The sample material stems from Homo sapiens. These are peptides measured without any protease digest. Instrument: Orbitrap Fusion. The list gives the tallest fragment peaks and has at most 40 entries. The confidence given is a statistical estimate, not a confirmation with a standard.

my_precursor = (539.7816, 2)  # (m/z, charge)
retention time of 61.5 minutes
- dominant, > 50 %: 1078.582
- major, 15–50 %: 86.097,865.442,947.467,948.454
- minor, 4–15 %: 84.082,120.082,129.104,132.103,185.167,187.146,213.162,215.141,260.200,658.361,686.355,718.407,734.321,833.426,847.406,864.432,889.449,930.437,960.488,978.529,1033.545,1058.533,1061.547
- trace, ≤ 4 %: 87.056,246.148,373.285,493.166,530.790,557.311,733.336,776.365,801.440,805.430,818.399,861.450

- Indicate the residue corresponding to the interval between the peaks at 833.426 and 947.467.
  Peak-to-peak difference 114.041; matches asparagine (N), residue mass 114.043.

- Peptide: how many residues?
  Peptide length = 9 residues.

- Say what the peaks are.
  86.097 imm. L/I
87.056 imm. N
120.082 imm. F
132.103 y1
187.146 a2
215.141 b2
246.148 y2
557.311 b5
658.361 a6
686.355 b6
776.365 y6-17
805.430 a7
833.426 b7
847.406 y7-17
864.432 y7
930.437 b8-17
947.467 b8
960.488 y8-17

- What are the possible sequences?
  - TLARDEFNL, probability 99%
Looks chimeric with: VLM[Oxidation]TEDIKL [z=2] - b2 213.162, y2 260.200, y3 373.285, y6 718.407, y7 865.442, y8 978.529